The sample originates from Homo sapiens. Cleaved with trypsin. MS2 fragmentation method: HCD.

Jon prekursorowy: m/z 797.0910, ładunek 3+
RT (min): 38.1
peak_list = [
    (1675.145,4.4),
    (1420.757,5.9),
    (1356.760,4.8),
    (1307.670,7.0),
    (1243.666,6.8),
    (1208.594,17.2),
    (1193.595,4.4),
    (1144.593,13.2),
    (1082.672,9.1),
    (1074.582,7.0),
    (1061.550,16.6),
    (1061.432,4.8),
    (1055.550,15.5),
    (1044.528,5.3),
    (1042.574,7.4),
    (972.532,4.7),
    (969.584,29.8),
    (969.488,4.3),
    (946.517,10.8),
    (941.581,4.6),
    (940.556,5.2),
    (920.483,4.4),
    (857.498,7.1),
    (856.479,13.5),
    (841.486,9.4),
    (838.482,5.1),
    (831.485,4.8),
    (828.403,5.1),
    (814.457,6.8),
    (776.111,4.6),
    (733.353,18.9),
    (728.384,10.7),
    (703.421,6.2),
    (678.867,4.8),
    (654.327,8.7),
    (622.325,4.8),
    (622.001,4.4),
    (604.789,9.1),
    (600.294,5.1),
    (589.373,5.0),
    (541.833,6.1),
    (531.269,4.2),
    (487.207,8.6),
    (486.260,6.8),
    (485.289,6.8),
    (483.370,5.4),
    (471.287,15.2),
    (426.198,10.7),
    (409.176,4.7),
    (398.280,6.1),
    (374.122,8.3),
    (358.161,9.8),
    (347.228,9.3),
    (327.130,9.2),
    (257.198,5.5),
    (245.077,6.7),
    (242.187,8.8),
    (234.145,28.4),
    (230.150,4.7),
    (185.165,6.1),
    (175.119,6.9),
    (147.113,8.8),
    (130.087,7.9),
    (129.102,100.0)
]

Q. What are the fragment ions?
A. y_1-H2O = 129.102; y_1-NH3 = 130.087; y_1 = 147.113; y_2 = 234.145; b_2 = 242.187; y_3 = 347.228; int. EDE = 374.122; b_4 = 483.370; b_8²⁺ = 485.289; int. KLED = 486.260; int. LEDE = 487.207; y_9²⁺ = 531.269; b_9²⁺ = 541.833; y_5 = 589.373; y_10²⁺ = 604.789; y_11-CH4SO²⁺ = 622.325; y_11²⁺ = 654.327; y_6 = 703.421; y_7-NH3 = 814.457; y_7 = 831.485; b_7-H2O = 838.482; b_7 = 856.479; a_8 = 941.581; y_8 = 946.517; b_8 = 969.584; y_9 = 1061.550; b_9 = 1082.672

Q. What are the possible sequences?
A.
1. IKKLEDEILVM(ox)DDQNNKLSK [99%]

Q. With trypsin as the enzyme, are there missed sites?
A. 3, on the C-terminal side of K2, K3 and K17.